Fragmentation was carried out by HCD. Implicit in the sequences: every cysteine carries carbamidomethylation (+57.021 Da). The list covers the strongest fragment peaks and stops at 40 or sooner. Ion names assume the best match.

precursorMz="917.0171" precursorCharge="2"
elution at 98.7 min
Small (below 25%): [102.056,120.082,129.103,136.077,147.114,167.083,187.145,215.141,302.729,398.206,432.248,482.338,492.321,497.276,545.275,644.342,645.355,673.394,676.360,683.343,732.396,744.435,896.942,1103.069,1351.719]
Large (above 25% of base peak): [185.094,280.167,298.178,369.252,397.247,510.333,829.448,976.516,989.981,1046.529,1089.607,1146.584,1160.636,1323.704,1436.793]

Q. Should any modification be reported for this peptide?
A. No, there is none to report.

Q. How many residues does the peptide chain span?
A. Residues: 18.

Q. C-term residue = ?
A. Lysine, written K.

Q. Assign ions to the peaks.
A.
y1 147.114
y4 432.248
y7 645.355
y8 732.396
y9 829.448
y10 976.516
y11 1089.607
y12 1160.636
y13 1323.704
y14 1436.793
b2 185.094
b3 298.178
b4 397.247
b5 510.333
b6 673.394
b7 744.435
y1-H2O 129.103
b2-H2O 167.083
b3-H2O 280.167
b5-H2O 492.321
a4 369.252
a5 482.338
int(PSGGV) 398.206
int(PSGGVV) 497.276
imm F 120.082
imm Y 136.077

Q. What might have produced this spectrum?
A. {"PSLVIYAIFPSGGVVADK": "almost certain"}

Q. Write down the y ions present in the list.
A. y1, y4, y7, y8, y9, y10, y11, y12, y13 and y14.

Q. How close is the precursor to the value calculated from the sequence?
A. Theoretical m/z 917.0115; mass error +6.1 ppm.

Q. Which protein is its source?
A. Alpha-2-macroglobulin-like protein 1 (A2ML1, A8K2U0), residues 532 to 549.